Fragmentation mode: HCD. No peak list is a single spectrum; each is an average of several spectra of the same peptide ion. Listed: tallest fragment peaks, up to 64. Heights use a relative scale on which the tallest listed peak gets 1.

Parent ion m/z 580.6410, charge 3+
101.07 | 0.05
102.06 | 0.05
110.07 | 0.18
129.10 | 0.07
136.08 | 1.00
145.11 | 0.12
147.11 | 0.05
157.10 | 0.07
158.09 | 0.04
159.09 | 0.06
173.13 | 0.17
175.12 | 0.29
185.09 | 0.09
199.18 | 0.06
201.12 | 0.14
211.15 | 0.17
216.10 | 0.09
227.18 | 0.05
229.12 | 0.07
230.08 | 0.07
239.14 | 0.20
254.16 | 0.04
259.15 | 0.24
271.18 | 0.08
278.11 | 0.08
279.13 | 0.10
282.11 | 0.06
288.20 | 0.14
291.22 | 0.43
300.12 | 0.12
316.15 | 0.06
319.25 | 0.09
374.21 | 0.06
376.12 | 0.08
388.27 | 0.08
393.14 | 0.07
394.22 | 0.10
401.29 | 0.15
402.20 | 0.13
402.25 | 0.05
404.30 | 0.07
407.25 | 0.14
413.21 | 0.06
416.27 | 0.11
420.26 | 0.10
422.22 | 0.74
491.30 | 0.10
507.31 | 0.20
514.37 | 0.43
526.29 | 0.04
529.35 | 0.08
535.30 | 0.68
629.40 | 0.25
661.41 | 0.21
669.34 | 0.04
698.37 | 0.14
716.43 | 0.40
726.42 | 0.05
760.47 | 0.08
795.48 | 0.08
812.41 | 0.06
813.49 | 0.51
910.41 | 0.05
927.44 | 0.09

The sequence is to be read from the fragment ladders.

The precursor, m/z 580.6410 with charge state 3+, has neutral mass 1738.901 Da.

y series read C-terminus first; origin at water plus a proton (19.018):
y1 175.12: +156.10 = R
y2 288.20: +113.08 = L/I
y3 401.29: +113.09 = L/I
y4 514.37: +113.08 = L/I
y5 629.40: +115.03 = D
y6 716.43: +87.03 = S
y7 813.49: +97.06 = P
Delta (MH+ - last y): 926.42 = a gap, left open

In the b series, reading runs from the N-terminus and begins at a proton (1.007):
b1 259.15: +258.14 = N with the terminal +144.10
b2 422.22: +163.07 = Y
b3 535.30: +113.08 = L/I
b4 698.37: +163.07 = Y
b5 812.41: +114.04 = N
b6 927.44: +115.03 = D

Record: peptide [iTRAQ4plex]-NYIYNDPSDLLIR, matched; mass 1738.901 Da, calculated. The steps do not tell L from I, so the letters chosen there are not shown by the ladders.

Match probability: 0.99
Annotation: 136.08 = imm. Y, 422.22 = b2+, 535.30 = b3+, 813.49 = y7+, 514.37 = y4+, 716.43 = y6+, 175.12 = y1+, 629.40 = y5+, 259.15 = b1+, 507.31 = a3+, 401.29 = y3+, 698.37 = b4+, 288.20 = y2+, 407.25 = y7++, 201.12 = int(DL-CO), 145.11 = intact tag, 300.12 = int(DPS), 394.22 = a2+, 185.09 = int(PS), 927.44 = b6+, 278.11 = int(YN), 271.18 = y2-NH3+, 795.48 = y7-H2O+, 230.08 = int(ND), 157.10 = int(PS-CO), 393.14 = int(YND), 229.12 = int(DL), 413.21 = int(PSDL), 812.41 = b5+, 199.18 = int(LL-CO), 316.15 = int(SDL), 282.11 = int(DPS-H2O), 910.41 = b6-NH3+, 227.18 = int(LL), 526.29 = int(PSDLL), 158.09 = y1-NH3+